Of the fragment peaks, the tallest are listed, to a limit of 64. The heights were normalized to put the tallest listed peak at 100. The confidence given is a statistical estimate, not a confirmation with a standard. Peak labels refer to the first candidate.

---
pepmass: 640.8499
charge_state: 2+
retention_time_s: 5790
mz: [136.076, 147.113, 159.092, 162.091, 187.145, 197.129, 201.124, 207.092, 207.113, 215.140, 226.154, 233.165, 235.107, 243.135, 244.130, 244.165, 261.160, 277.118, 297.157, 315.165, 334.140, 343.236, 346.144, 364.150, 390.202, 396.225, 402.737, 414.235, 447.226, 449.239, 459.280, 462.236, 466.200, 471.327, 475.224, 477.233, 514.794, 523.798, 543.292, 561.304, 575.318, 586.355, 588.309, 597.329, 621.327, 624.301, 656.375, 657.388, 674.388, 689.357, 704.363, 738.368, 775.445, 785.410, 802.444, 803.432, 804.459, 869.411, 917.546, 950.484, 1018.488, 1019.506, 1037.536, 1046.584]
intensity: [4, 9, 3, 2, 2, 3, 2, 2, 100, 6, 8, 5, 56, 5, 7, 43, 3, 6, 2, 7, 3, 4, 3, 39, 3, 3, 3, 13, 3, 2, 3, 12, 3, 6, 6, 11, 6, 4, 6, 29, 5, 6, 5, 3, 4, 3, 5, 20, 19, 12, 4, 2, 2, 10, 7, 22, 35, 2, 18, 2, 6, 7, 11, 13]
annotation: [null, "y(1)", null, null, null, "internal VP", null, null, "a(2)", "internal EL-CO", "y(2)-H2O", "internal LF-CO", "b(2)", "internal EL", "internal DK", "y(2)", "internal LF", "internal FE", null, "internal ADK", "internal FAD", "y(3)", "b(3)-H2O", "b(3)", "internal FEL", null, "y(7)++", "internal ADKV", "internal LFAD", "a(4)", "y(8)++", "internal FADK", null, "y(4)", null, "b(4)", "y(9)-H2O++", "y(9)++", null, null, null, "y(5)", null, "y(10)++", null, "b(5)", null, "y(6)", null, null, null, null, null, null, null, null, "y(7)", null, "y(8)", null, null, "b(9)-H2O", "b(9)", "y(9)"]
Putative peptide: SFELFADKVPK
Confidence: almost certain, 99%
Calculated monoisotopic mass: 1279.6812 Da
Precursor error: +3.1 ppm
Intensity explained: 74%
Cleavages seen: 10 of 10
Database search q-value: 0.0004

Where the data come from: The sample under study is from Mus musculus. Proteolysis was carried out with trypsin. Tandem mass spectra were obtained on Orbitrap Exploris 480 by means of HCD fragmentation.